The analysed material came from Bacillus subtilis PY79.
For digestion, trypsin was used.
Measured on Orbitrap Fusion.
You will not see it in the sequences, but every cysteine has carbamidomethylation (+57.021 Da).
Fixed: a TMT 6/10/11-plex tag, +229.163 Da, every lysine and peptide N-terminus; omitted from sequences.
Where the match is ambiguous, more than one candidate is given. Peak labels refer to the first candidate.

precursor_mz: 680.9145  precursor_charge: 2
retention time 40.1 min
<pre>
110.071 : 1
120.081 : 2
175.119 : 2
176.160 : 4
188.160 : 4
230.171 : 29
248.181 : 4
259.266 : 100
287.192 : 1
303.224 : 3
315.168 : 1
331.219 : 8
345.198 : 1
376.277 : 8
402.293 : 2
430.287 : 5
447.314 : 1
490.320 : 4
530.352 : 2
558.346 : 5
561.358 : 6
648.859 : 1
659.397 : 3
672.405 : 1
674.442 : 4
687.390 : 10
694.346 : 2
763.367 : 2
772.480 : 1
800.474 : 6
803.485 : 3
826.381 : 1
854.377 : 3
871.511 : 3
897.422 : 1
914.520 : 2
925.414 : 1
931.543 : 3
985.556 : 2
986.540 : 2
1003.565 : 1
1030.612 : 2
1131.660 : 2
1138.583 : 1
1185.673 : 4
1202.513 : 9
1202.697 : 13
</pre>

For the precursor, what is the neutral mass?
Evaluating 2 × (m/z − 1.00728) gives 1359.814 Da.

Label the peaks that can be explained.
- y1 +K, 376.277
- y2 +N, 490.320
- y3 +A, 561.358
- y4 +L, 674.442
- y5 +E, 803.485
- y6 +Q, 931.543
- y7 +V, 1030.612
- b1 +T, 331.219
- b2 +V, 430.287
- b3 +Q, 558.346
- b4 +E, 687.390
- b5 +L, 800.474
- b6 +A, 871.511
- b7 +N, 985.556
- y6-NH3, 914.520
- a1, 303.224
- a2, 402.293
- a3, 530.352
- a4, 659.397
- a5, 772.480
- parent-NH3 2+, 672.405
- whole tag, 230.171

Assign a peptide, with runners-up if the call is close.
- TVQELANK (99%)

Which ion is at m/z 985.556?
Ion: b7. m/z: 985.556. Corresponds to the first 7 residues (TVQELAN), charge 1+.